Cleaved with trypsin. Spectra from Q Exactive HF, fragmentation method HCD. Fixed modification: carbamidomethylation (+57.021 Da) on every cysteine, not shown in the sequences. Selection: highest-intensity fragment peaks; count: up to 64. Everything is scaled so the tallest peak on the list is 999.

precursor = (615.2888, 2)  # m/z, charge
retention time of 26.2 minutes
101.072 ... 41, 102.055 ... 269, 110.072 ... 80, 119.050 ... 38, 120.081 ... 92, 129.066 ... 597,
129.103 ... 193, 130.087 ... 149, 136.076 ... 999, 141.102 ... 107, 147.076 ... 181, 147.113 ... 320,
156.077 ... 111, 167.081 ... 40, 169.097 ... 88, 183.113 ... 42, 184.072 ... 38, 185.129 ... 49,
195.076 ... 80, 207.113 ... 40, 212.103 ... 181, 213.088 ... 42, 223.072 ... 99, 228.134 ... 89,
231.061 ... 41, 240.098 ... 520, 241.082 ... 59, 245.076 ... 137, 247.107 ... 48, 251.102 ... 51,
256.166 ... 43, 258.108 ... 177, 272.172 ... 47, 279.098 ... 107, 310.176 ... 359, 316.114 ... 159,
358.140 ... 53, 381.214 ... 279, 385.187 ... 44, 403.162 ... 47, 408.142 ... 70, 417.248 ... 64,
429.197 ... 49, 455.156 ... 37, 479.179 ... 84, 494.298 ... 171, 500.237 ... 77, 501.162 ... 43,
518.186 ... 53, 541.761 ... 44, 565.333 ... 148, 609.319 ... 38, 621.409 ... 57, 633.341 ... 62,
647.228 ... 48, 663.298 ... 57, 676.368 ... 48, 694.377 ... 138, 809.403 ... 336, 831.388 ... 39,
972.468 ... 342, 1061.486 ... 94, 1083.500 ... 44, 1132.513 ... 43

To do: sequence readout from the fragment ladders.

The 2+ precursor ion, m/z 615.2888, has neutral mass 1228.563 Da.

We read the y series from the C-terminus, starting from water plus a proton (19.018):
y1 147.113: +128.095 = K
y2 310.176: +163.063 = Y
y3 381.214: +71.038 = A
y4 494.298: +113.084 = L/I
y5 565.333: +71.035 = A
y6 694.377: +129.044 = E
y7 809.403: +115.026 = D
y8 972.468: +163.065 = Y
Last y ion to whole peptide (MH+): 257.10 = possibly A + W, or C(+57.02) + P, or E + Q (order not shown)

Result: [257.10 Da]YDEALAYK, incomplete where a mass is shown. L = Leu or Ile.

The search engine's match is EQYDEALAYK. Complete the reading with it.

The gap of 257.10 is EQ, calculated 257.101.
Calculated mass 1228.561 Da; observed 1228.563 Da.

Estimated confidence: near certain, 99%
Assigned peaks:
| m/z | ion |
|---|---|
| 101.072 | Imm-Q |
| 102.055 | a1+ |
| 129.103 | y1-H2O+ |
| 130.087 | y1-NH3+ |
| 136.076 | Imm-Y |
| 147.113 | y1+ |
| 185.129 | AL internal |
| 240.098 | b2-H2O+ |
| 241.082 | b2-NH3+ |
| 245.076 | DE internal |
| 251.102 | YD-CO internal |
| 256.166 | ALA internal |
| 258.108 | b2+ |
| 279.098 | YD internal |
| 310.176 | y2+ |
| 316.114 | DEA internal |
| 381.214 | y3+ |
| 403.162 | b3-H2O+ |
| 408.142 | YDE internal |
| 429.197 | DEAL internal |
| 479.179 | YDEA internal |
| 494.298 | y4+ |
| 518.186 | b4-H2O+ |
| 541.761 | y9-H2O++ |
| 565.333 | y5+ |
| 647.228 | b5-H2O+ |
| 676.368 | y6-H2O+ |
| 694.377 | y6+ |
| 809.403 | y7+ |
| 972.468 | y8+ |
| 1083.500 | y9-NH3+ |